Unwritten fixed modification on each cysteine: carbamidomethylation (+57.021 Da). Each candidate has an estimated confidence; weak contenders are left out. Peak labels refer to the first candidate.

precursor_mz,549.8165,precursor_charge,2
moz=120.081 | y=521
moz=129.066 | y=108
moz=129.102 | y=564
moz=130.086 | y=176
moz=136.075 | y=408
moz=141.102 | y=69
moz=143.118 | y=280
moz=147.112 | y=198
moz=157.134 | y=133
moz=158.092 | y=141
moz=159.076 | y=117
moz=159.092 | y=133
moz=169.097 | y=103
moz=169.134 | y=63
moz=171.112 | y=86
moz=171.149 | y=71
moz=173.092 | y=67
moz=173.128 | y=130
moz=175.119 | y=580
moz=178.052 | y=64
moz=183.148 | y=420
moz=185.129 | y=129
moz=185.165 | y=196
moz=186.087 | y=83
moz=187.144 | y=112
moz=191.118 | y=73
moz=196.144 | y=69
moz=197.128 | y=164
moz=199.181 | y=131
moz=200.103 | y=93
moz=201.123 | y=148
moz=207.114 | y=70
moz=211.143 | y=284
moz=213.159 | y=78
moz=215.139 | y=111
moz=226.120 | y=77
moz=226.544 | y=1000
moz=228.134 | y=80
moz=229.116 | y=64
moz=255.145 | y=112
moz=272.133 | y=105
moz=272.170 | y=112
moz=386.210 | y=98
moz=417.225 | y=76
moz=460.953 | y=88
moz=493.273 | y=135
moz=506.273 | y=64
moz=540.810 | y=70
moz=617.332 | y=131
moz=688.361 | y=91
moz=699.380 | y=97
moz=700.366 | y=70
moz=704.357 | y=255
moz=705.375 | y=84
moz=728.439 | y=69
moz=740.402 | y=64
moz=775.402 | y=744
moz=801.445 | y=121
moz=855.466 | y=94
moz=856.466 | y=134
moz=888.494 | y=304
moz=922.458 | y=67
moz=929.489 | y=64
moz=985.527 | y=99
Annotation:
175.119	y1 +R
417.225	y4 +GGQ
617.332	y6 +LS
704.357	y7 +S
775.402	y8 +A
888.494	y9 +I
985.527	y10 +P
493.273	y10++
211.143	b2 +IP
158.092	y1-NH3
183.148	a2
540.810	p-H2O++
Shortlist:
  IPIASLSGGQR, probability 0.99
Mods: none | Elemental formula: C47H83N15O15 | Explained intensity: 30% | Bonds covered: 7 of 10 | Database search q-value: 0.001 | Precursor neutral mass: 1097.618 Da

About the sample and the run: The sample: material: tomb wall material. The sample was digested using trypsin. The measurements were made on Orbitrap Exploris 480.